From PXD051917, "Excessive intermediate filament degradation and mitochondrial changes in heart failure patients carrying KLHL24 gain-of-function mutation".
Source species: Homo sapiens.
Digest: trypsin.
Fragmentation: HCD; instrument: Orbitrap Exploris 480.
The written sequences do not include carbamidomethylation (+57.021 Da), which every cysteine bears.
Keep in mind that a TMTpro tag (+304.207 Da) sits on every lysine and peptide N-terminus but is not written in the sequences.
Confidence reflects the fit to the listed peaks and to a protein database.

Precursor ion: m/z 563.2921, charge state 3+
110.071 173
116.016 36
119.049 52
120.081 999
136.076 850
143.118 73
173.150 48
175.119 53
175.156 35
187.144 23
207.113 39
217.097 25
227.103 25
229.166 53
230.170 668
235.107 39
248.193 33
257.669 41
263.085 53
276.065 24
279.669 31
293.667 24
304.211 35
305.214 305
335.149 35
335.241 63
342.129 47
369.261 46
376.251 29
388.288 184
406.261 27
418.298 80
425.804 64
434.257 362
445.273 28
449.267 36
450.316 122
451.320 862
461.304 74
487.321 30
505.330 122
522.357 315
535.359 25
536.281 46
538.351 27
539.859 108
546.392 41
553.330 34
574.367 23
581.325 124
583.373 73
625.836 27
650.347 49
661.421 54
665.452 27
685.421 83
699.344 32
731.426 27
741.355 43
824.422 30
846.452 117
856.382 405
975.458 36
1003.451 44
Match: EFCDFYAK
How sure: very strong, 99%
Modified residues: only the fixed ones; Elemental formula: C66[13C]14H116N12[15N]4O21S; Bonds covered: 7 of 7; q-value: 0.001; Protein match: LIM and senescent cell antigen-like-containing domain protein 3 (LIMS3, P0CW19); Location: 53-60; Organism: Homo sapiens; Residues the ladder does not order: none
Interpreted peaks: immonium F = 120.081, immonium Y = 136.076, internal YA-28 = 207.113, internal YA = 235.107, internal CD = 276.065, tag ion = 305.214, a1 = 406.261, b1 = 434.257, y1 = 451.320, y2-17 = 505.330, y2 = 522.357, a2 = 553.330, b2 = 581.325, y3 = 685.421, b3 = 741.355, b4 = 856.382, a5 = 975.458, b5 = 1003.451